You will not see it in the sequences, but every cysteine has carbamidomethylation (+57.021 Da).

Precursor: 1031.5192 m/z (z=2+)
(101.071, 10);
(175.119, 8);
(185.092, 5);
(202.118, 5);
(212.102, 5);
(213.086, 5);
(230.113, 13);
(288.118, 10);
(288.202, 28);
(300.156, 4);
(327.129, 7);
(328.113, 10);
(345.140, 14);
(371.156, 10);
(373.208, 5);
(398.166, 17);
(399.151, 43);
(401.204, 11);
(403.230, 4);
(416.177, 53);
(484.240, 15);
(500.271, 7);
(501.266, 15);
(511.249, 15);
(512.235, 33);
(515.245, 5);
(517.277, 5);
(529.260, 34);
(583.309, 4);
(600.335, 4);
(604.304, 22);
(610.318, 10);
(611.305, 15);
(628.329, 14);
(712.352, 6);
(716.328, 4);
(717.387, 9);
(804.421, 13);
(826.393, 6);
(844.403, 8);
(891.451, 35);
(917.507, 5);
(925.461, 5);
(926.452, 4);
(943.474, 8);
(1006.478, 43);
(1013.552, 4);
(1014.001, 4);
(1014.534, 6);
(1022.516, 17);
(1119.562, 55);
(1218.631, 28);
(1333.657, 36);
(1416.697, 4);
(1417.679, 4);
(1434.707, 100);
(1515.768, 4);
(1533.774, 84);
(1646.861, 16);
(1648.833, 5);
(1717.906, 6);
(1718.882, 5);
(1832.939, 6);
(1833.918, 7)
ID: QTDAIVTDVLDSSISNDLR (prob. 99%)
Mods: none; Formula: C85H144N24O35; Precursor error: +0.6 ppm; Explained intensity: 91%; Cleavages seen: 17 of 18; Order not fixed by the main ion series: Q1-T2
Marked peaks: 101.071 = a1, 175.119 = y1, 202.118 = a2, 212.102 = b2-H2O, 213.086 = b2-NH3, 230.113 = b2, 288.118 = int TDA, 288.202 = y2, 300.156 = int DAI, 327.129 = b3-H2O, 328.113 = b3-NH3, 345.140 = b3, 398.166 = b4-H2O, 399.151 = b4-NH3, 401.204 = int TDAI, 403.230 = y3, 416.177 = b4, 501.266 = a5, 511.249 = b5-H2O, 512.235 = b5-NH3, 517.277 = y4, 529.260 = b5, 600.335 = a6, 604.304 = y5, 610.318 = b6-H2O, 611.305 = b6-NH3, 628.329 = b6, 712.352 = b7-NH3, 717.387 = y6, 804.421 = y7, 826.393 = b8-H2O, 844.403 = b8, 891.451 = y8, 925.461 = b9-H2O, 926.452 = b9-NH3, 943.474 = b9, 1006.478 = y9, 1022.516 = prec-H2O++, 1119.562 = y10, 1218.631 = y11, 1333.657 = y12, 1416.697 = y13-H2O, 1417.679 = y13-NH3, 1434.707 = y13, 1515.768 = y14-H2O, 1533.774 = y14, 1646.861 = y15, 1717.906 = y16

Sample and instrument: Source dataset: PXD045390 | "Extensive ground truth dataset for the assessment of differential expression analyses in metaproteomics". For digestion, trypsin was used. MS instrument: Orbitrap Exploris 480 | fragmentation: HCD.